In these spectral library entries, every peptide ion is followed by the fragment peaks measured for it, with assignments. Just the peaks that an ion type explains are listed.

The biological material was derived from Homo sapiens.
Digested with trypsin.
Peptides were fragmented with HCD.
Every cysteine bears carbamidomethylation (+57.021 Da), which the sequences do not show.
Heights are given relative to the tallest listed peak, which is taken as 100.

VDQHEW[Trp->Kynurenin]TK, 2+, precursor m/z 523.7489
408.19[100] [y(6)-NH3++]
474.21[97] [y(7)++]
129.10[85] [y(1)-H2O]
147.11[79] [y(1)]
110.07[77] [imm H]
704.34[75] [y(5)]
407.70[61] [y(6)-H2O++]
248.16[46] [y(2)]
947.42[43] [y(7)]
567.28[39] [y(4)]
101.07[36] [imm Q]
130.09[34] [y(1)-NH3]
215.10[30] [b(2)]
187.11[26] [a(2)]
609.26[22] [b(5)]
352.67[22] [y(5)++]
438.24[20] [y(3)]
815.37[20] [y(6)-NH3]
686.33[20] [y(5)-H2O]
832.40[19] [y(6)]
452.23[18] [a(4)]
230.15[17] [y(2)-H2O]
416.70[16] [y(6)++]
480.22[15] [b(4)]
799.33[14] [b(6)]
465.21[13] [y(7)-H2O++]
549.27[13] [y(4)-H2O]
814.39[13] [y(6)-H2O]
244.09[12] [internal DQ]
395.17[12] [internal QHE]
465.70[11] [y(7)-NH3++]
Assignment confidence: 90%

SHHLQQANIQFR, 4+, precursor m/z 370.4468
175.12[100] [y(1)]
110.07[46] [imm H]
120.08[43] [imm F]
433.22[40] [y(3)-NH3]
322.19[37] [y(2)]
450.25[37] [y(3)]
366.18[34] [b(6)++]
101.07[30] [imm Q]
158.09[24] [y(1)-NH3]
401.70[18] [b(7)++]
362.16[18] [b(3)]
603.30[14] [b(5)]
458.72[14] [b(8)++]
112.09[13] [imm R-NH3]
Assignment confidence: 99%

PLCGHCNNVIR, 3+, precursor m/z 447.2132
565.25[100] [b(5)]
183.15[85] [a(2)]
110.07[80] [imm H]
775.39[75] [y(6)]
175.12[73] [y(1)]
621.80[63] [y(10)++]
456.73[54] [y(7)++]
615.36[38] [y(5)]
556.74[38] [y(9)-NH3++]
485.24[31] [y(8)++]
969.47[27] [y(8)]
288.20[26] [y(2)]
133.04[22] [imm C(cam)]
501.32[22] [y(4)]
613.28[18] [y(10)-NH3++]
211.14[17] [b(2)]
355.12[17] [internal CGH]
387.27[13] [y(3)]
Assignment confidence: 90%